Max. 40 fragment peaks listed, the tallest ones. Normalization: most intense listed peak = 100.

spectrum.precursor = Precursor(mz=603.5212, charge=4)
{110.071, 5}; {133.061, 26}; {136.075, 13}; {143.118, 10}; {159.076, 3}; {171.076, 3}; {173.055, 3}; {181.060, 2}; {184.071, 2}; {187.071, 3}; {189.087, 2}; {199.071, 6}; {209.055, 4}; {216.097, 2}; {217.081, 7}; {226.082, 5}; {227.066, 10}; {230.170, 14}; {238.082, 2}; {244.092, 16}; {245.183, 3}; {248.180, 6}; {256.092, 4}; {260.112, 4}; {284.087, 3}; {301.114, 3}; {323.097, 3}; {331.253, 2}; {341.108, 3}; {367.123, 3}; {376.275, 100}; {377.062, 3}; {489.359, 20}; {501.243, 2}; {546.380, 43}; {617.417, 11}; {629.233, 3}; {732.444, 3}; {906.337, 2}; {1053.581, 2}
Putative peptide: DQGGYTM(ox)HQDQEGDTDAGLK(tmt) (90%)
PTMs: oxidation on M7 and a TMT 6/10/11-plex tag on K20; Chemical formula: C95[13C]4H152N27[15N]O40S; Calculated monoisotopic mass: 2410.0546 Da; Intensity explained: 78%; Bonds covered: 8 of 19; From protein: Microtubule-associated protein tau (MAPT, P10636); Organism: Homo sapiens; Order not fixed by the main ion series: D1-Q2, G4-H8, Q9-T15
Ion assignments:
- imm. H, 110.071
- imm. Y, 136.075
- internal EG-CO, 159.076
- internal GD, 173.055
- internal EG, 187.071
- internal DT-CO, 189.087
- internal DT-H2O, 199.071
- a2, 216.097
- internal DT, 217.081
- b2-H2O, 226.082
- b2-NH3, 227.066
- whole tag, 230.170
- b2, 244.092
- y2++, 245.183
- b3-NH3, 284.087
- b3, 301.114
- b4-NH3, 341.108
- y1, 376.275
- y2, 489.359
- y3, 546.380
- y4, 617.417
- y5, 732.444
- b8, 906.337

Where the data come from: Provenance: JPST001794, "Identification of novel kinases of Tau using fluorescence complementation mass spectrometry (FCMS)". The sample material stems from Homo sapiens. Conditions of this sample: treatment: in vitro phosphorylation by ZAP70. Protein digestion was performed with trypsin.